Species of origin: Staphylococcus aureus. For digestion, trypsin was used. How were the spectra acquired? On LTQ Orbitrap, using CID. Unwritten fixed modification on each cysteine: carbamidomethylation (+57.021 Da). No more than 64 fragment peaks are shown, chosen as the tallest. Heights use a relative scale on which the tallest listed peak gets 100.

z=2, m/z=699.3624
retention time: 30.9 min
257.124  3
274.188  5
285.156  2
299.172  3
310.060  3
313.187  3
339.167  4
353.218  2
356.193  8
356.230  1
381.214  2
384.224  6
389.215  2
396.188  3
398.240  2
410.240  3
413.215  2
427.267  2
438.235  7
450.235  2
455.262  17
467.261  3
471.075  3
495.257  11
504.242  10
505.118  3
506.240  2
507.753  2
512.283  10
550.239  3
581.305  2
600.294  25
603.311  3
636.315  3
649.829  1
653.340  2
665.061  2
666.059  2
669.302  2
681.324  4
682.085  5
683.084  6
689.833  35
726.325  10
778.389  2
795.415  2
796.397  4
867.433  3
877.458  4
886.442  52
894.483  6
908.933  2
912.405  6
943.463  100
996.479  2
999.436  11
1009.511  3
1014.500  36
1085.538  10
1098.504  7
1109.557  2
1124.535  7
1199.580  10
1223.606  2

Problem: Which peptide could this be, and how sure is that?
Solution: VVNAAGPWVDDVR (99%)

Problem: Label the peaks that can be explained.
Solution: y2 (274.188) | y3 (389.215) | y4 (504.242) | y5 (603.311) | y7 (886.442) | y8 (943.463) | y9 (1014.500) | y9^2+ (507.753) | y10 (1085.538) | y11 (1199.580) | y11^2+ (600.294) | y12^2+ (649.829) | b3 (313.187) | b4 (384.224) | b5 (455.262) | b6 (512.283) | b8 (795.415) | b9 (894.483) | b10 (1009.511) | b11 (1124.535) | b12 (1223.606) | b5-NH3 (438.235) | b6-NH3 (495.257) | b8-NH3 (778.389) | b9-NH3 (877.458) | a4 (356.230) | a5 (427.267) | internal NAA (257.124) | internal VNA (285.156) | internal VNAA (356.193)

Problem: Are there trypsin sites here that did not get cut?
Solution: No.

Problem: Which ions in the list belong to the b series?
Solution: b3, b4, b5, b6, b8, b9, b10, b11 and b12.

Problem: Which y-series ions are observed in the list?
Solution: y2, y3, y4, y5, y7, y8, y9, y10, y11 and y12.

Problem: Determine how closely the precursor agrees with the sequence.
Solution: The expected m/z is 699.3622, making the error +0.2 ppm.